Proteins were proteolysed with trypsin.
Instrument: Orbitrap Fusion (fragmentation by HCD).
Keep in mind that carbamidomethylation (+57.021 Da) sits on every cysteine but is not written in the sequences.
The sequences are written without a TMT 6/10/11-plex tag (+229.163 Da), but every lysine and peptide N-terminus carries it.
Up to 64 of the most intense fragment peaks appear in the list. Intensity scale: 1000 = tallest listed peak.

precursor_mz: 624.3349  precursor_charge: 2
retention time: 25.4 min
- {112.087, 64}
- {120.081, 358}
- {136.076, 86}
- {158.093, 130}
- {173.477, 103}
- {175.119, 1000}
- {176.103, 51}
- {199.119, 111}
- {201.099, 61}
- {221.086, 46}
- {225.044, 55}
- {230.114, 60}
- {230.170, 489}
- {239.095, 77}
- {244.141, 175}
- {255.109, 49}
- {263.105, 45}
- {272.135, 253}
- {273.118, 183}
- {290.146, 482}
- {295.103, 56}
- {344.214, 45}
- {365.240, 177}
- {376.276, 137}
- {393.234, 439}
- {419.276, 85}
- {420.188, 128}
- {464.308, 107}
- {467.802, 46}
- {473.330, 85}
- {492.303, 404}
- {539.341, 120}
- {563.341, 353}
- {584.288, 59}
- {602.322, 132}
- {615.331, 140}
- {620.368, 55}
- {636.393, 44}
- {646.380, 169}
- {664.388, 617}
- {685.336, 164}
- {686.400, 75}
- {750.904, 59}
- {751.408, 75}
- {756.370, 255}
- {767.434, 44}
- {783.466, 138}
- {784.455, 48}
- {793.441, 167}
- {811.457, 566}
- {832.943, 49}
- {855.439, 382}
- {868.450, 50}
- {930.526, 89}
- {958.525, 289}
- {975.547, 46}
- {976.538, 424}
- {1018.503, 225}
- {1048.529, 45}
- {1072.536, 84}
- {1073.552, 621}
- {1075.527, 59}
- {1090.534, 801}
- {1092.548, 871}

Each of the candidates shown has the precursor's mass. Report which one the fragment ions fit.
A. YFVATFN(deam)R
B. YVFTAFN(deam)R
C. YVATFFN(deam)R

C, namely YVATFFN(deam)R. Looking at matched b and y ions, we get 7 for A, 9 for B and 13 for C.

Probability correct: 0.99
Ions assigned:
- 175.12: y1
- 1073.55: b7
- 664.39: b4
- 811.46: b5
- 230.17: intact tag
- 290.15: y2
- 393.23: b1
- 492.30: b2
- 855.44: y7
- 120.08: imm(F)
- 563.34: b3
- 958.53: b6
- 756.37: y6
- 272.14: y2-H2O
- 273.12: y2-NH3
- 365.24: a1
- 646.38: b4-H2O
- 793.44: b5-H2O
- 685.34: y5
- 615.33: parent-H2O²⁺
- 783.47: a5
- 158.09: y1-NH3
- 420.19: y3-NH3
- 464.31: a2
- 930.53: a6
- 136.08: imm(Y)
- 112.09: imm(R-NH3)
- 584.29: y4
- 263.11: int(FN(deam))
- 636.39: a4